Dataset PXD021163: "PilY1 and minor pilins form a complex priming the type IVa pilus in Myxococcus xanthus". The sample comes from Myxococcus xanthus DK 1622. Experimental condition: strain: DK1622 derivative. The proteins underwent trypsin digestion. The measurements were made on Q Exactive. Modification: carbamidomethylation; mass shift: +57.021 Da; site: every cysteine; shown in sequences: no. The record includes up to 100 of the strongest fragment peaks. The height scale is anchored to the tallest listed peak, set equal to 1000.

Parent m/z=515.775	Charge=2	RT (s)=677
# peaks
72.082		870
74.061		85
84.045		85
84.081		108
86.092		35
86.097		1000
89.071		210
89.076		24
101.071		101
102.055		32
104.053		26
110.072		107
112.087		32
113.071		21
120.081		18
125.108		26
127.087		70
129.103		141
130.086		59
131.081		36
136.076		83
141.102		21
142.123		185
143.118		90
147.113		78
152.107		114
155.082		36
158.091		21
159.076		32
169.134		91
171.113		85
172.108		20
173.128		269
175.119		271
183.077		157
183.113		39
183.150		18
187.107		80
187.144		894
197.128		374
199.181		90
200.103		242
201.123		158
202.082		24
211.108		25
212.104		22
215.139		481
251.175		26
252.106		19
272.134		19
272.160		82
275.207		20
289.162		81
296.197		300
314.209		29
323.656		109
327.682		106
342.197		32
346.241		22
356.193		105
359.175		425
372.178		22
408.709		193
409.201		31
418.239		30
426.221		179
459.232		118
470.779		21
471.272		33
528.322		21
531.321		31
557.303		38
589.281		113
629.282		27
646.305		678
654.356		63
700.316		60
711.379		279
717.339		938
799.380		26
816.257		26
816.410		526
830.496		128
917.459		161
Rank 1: LTVAGYHNR, 0.99
Modified residues: none | Calculated monoisotopic mass: 1029.5356 Da | Intensity explained: 73% | Bonds covered: 8 of 8 | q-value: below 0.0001 | Source protein: TonB-dependent receptor (MXAN_0518, Q1DEY6) | Taxon: Myxococcus xanthus | Neutral mass: 1029.535 Da | Order taken from the database: none
Peak assignments: imm(L/I) at 86.097, y6 at 717.339, a2 at 187.144, imm(V) at 72.082, y5 at 646.305, y7 at 816.410, b2 at 215.139, y6^2 at 359.175, b2-H2O at 197.128, b3-H2O at 296.197, y1 at 175.119, TV-CO internal at 173.128, y7^2 at 408.709, y3 at 426.221, y8 at 917.459, TV internal at 201.123, y8^2 at 459.232, y4 at 589.281, y5^2 at 323.656, imm(H) at 110.072, VA-CO internal at 143.118, VA internal at 171.113, imm(T) at 74.061, imm(Y) at 136.076, TVA internal at 272.160, y2 at 289.162, y6-NH3 at 700.316, TV-H2O internal at 183.113, imm(R-NH3) at 112.087, b3 at 314.209, y5-NH3 at 629.282, y7-NH3 at 799.380, y1-NH3 at 158.091, y2-NH3 at 272.134